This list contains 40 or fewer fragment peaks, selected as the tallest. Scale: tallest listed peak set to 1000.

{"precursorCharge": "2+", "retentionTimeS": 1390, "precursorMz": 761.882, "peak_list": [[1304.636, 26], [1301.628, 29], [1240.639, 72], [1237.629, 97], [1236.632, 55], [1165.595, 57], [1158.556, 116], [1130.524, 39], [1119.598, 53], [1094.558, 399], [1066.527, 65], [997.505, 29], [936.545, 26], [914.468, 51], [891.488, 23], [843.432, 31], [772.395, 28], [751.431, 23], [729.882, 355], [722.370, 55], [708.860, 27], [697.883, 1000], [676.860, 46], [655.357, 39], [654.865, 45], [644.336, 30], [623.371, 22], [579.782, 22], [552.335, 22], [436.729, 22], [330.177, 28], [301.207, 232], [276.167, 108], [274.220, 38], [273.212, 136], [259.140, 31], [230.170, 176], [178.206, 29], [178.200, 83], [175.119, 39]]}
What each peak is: 175.119 y1 | 276.167 y2 | 301.207 b1 | 259.140 y2-NH3 | 644.336 y6-CH4SO | 772.395 y7-CH4SO | 843.432 y8-CH4SO | 914.468 y9-CH4SO | 1158.556 y11-CH4SO | 552.335 b4-CH4SO | 623.371 b5-CH4SO | 751.431 b6-CH4SO | 273.212 a1 | 729.882 precursor-CH4SO++ | 230.170 cleaved tag
Peptide: [+229.1629]-APM[+15.9949]AAQGM[+15.9949]VETR [very likely]
Elemental formula: C59[13C]4H108N17[15N]O21S2; Theoretical neutral mass: 1521.7482 Da; Intensity explained: 37%; Cleavages seen: 3 of 11; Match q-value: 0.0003; Source protein: Guanine nucleotide-binding protein subunit alpha-13 (Gna13, P27601); Position in protein: 129-140; Organism: Mus musculus

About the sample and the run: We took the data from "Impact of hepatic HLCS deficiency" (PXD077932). The sample originates from Mus musculus. Digestion was done with trypsin. Fragmentation was carried out by HCD, with Orbitrap Fusion Lumos as the instrument.